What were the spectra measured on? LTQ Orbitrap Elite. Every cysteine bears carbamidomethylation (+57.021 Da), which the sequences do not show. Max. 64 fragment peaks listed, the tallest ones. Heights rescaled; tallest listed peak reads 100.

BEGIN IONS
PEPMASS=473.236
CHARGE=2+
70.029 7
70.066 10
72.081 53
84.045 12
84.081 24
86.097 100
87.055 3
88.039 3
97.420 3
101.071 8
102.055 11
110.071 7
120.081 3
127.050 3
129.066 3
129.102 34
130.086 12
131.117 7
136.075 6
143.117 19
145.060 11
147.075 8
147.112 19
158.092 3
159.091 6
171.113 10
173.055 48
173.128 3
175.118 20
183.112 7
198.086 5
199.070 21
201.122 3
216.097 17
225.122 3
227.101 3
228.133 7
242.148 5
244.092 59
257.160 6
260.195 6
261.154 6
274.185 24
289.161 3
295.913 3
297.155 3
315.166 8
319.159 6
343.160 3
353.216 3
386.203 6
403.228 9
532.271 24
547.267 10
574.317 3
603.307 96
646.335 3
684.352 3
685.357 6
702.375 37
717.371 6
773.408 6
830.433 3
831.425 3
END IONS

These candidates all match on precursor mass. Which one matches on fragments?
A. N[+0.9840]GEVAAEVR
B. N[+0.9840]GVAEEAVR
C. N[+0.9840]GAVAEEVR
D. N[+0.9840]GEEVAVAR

Candidate C.

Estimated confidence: almost certain, 99%
Fragment assignments: {"y1": 175.118, "y2": 274.185, "y3": 403.228, "y4": 532.271, "y5": 603.307, "y6": 702.375, "y7": 773.408, "y8": 830.433, "b2": 173.055, "b3": 244.092, "b4": 343.160, "y1-17": 158.092, "y2-17": 257.160, "y3-17": 386.203, "a1": 88.039, "a2": 145.060, "a3": 216.097, "a4": 315.166, "internal GA-28": 101.071, "internal GA": 129.066, "internal AV-28": 143.117, "internal AV": 171.113, "internal GAV": 228.133, "internal AVA": 242.148, "immonium V": 72.081, "immonium E-18": 84.045, "immonium E": 102.055}